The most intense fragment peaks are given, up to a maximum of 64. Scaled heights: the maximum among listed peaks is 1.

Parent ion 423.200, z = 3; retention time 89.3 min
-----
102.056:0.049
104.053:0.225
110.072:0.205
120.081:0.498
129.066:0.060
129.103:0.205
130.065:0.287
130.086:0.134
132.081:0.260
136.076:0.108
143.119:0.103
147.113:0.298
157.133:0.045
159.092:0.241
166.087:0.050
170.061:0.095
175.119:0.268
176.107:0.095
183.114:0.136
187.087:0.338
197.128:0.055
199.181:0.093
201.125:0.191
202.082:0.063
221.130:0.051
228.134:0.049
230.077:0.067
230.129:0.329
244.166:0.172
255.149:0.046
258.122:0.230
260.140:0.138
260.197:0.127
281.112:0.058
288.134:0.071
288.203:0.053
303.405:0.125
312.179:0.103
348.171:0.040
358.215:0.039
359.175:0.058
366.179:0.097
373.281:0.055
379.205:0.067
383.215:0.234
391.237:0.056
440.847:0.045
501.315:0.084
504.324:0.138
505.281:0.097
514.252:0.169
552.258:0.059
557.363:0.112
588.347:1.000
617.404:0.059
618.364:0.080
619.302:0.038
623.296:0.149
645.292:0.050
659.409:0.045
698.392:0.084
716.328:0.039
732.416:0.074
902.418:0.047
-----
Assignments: 175.119 -> y1+ | 312.179 -> y2+ | 383.215 -> y3+ | 514.252 -> y4+ | 645.292 -> y5+ | 716.328 -> y6+ | 902.418 -> y7+ | 366.179 -> b3+ | 552.258 -> b4+ | 623.296 -> b5+ | 348.171 -> b3-H2O+ | 201.125 -> a2+ | 104.053 -> Imm-M | 110.072 -> Imm-H | 159.092 -> Imm-W
Candidates, best first:
#1 DLHWAMMAHR (very high, 99%)
PTMs: none; Molecular formula: C55H82N18O13S2; Monoisotopic mass: 1266.5750 Da; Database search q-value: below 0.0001; Protein: Disco-interacting protein 2 homolog B (DIP2B, Q9P265); Neutral mass: 1266.578 Da; Residues the ladder does not order: D1-H3

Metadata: The sample under study is from Homo sapiens. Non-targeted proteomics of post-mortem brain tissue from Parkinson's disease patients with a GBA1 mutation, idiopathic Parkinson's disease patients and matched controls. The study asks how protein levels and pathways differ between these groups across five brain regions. Tissue lysed in 5% SDS, S-Trap digestion with trypsin, nanoUPLC C18 (T3 HSS) 150 min gradient, Q Exactive HFX, data-dependent acquisition Top20. Experimental condition: material: brain tissue; clinical group: idiopathic Parkinson's disease. Proteolytic enzyme: trypsin. Fragmentation = HCD.